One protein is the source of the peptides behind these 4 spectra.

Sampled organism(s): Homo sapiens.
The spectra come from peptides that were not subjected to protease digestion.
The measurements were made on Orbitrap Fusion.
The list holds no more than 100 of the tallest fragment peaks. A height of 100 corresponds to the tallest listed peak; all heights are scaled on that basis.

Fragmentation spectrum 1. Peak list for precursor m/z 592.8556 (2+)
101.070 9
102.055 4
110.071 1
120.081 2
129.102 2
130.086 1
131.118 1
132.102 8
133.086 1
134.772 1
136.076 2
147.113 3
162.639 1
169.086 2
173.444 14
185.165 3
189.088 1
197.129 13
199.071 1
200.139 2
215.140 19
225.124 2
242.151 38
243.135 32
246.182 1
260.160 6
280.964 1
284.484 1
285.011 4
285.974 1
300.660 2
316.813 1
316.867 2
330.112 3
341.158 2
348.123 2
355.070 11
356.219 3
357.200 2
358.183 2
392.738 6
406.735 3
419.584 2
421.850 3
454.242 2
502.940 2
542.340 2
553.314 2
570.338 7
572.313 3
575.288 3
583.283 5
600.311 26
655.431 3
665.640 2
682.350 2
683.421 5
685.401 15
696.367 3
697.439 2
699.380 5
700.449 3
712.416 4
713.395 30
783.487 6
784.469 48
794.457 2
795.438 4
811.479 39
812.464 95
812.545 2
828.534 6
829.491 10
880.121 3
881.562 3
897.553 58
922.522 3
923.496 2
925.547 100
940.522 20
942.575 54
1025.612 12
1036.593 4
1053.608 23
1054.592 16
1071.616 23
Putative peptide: IENSRIVLQI (99%)
Assigned peaks:
- 132.102: y1
- 260.160: y2
- 828.534: y7
- 942.575: y8
- 1071.616: y9
- 243.135: b2
- 600.311: b5
- 300.660: b5 2+
- 713.395: b6
- 357.200: b6 2+
- 812.464: b7
- 406.735: b7 2+
- 925.547: b8
- 1053.608: b9
- 242.151: y2-H2O
- 356.219: y3-NH3
- 1054.592: y9-NH3
- 225.124: b2-H2O
- 583.283: b5-NH3
- 696.367: b6-NH3
- 794.457: b7-H2O
- 795.438: b7-NH3
- 215.140: a2
- 572.313: a5
- 685.401: a6
- 784.469: a7
- 897.553: a8
- 1025.612: a9
- 358.183: internal-NSR
- 101.070: imm Q
- 102.055: imm E

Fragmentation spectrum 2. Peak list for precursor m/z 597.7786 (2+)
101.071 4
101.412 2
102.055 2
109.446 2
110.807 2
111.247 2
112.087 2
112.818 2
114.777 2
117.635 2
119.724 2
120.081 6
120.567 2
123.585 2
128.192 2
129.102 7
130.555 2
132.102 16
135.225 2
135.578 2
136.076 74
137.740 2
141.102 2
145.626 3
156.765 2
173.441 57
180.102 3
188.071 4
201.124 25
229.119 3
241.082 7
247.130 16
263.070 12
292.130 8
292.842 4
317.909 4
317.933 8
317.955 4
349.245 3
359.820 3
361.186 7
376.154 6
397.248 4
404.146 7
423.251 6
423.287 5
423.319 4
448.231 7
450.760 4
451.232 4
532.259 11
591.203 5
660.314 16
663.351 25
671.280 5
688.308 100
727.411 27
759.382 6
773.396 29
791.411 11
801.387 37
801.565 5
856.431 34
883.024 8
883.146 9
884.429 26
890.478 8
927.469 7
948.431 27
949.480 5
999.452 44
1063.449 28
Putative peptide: [Gln->pyro-Glu]-QEYQRLM[Oxidation]DI (99%)
Assigned peaks:
- 132.102: y1
- 247.130: y2
- 663.351: y5
- 791.411: y6
- 241.082: b2
- 404.146: b3
- 688.308: b5
- 801.387: b6
- 948.431: b7
- 1063.449: b8
- 229.119: y2-H2O
- 727.411: y6-CH4SO
- 773.396: y6-H2O
- 890.478: y7-CH4SO
- 671.280: b5-NH3
- 884.429: b7-CH4SO
- 999.452: b8-CH4SO
- 376.154: a3
- 660.314: a5
- 263.070: internal-M[Oxidation]D
- 292.130: internal-YQ
- 448.231: internal-YQR
- 532.259: internal-RLM[Oxidation]D
- 101.071: imm Q
- 102.055: imm E
- 112.087: imm R-NH3
- 136.076: imm Y

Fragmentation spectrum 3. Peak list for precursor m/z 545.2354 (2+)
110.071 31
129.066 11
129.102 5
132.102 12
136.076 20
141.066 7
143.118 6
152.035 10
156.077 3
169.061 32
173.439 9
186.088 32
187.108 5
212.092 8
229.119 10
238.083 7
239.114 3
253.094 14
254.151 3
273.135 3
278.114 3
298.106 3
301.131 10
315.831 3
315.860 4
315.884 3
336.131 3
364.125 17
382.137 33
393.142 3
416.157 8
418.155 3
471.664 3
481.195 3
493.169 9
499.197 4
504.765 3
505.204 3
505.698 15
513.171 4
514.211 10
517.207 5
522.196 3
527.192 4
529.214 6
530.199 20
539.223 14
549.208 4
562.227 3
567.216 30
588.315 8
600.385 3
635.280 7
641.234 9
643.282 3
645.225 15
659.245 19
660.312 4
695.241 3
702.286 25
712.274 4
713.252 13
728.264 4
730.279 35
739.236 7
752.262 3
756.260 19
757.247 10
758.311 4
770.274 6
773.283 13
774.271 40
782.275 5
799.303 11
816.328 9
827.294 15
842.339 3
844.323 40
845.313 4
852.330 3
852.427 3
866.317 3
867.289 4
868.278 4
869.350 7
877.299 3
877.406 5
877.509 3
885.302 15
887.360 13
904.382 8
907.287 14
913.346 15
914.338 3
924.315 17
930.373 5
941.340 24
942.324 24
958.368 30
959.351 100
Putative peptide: GQEDHYNNL (99%)
Assigned peaks:
- 132.102: y1
- 660.312: y5
- 904.382: y7
- 186.088: b2
- 567.216: b5
- 730.279: b6
- 844.323: b7
- 958.368: b8
- 229.119: y2-NH3
- 643.282: y5-NH3
- 758.311: y6-NH3
- 887.360: y7-NH3
- 169.061: b2-NH3
- 298.106: b3-NH3
- 549.208: b5-H2O
- 712.274: b6-H2O
- 713.252: b6-NH3
- 827.294: b7-NH3
- 941.340: b8-NH3
- 539.223: a5
- 702.286: a6
- 816.328: a7
- 930.373: a8
- 364.125: internal-EDH-H2O
- 382.137: internal-EDH
- 416.157: internal-DHY
- 529.214: internal-HYNN
- 530.199: internal-DHYN
- 110.071: imm H
- 136.076: imm Y

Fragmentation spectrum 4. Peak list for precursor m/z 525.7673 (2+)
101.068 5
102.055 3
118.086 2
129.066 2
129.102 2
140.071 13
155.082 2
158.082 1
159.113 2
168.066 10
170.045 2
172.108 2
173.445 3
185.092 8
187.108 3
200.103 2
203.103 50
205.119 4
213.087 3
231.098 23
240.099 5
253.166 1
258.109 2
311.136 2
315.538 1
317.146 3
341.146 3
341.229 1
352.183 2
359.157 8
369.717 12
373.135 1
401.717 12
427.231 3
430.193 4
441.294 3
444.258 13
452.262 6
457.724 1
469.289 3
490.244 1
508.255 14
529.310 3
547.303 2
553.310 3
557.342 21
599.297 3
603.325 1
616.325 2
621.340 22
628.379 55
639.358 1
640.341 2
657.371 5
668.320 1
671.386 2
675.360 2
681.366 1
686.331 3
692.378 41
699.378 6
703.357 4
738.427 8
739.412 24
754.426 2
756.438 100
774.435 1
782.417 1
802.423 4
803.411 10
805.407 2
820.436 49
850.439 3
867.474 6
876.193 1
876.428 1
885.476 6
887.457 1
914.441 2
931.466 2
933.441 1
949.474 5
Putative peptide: TEQALRM[Oxidation]SV (99%)
Assigned peaks:
- 118.086: y1
- 205.119: y2
- 508.255: y4
- 621.340: y5
- 692.378: y6
- 820.436: y7
- 949.474: y8
- 231.098: b2
- 359.157: b3
- 430.193: b4
- 699.378: b6
- 933.441: b8
- 187.108: y2-H2O
- 444.258: y4-CH4SO
- 490.244: y4-H2O
- 557.342: y5-CH4SO
- 603.325: y5-H2O
- 628.379: y6-CH4SO
- 756.438: y7-CH4SO
- 802.423: y7-H2O
- 803.411: y7-NH3
- 401.717: y7-H2O 2+
- 885.476: y8-CH4SO
- 931.466: y8-H2O
- 213.087: b2-H2O
- 341.146: b3-H2O
- 681.366: b6-H2O
- 782.417: b7-CH4SO
- 203.103: a2
- 671.386: a6
- 172.108: internal-QA-CO
- 200.103: internal-QA
- 240.099: internal-EQ-H2O
- 258.109: internal-EQ
- 341.229: internal-ALR
- 469.289: internal-QALR
- 102.055: imm E

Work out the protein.
Keratin, type I cytoskeletal 19 (KRT19, P08727).

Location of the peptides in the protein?
IENSRIVLQI (146-155), TEQALRMSV (171-179), QEYQRLMDI (361-369), GQEDHYNNL (386-394).

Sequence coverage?
Of 400 residues, they cover 37 (9%).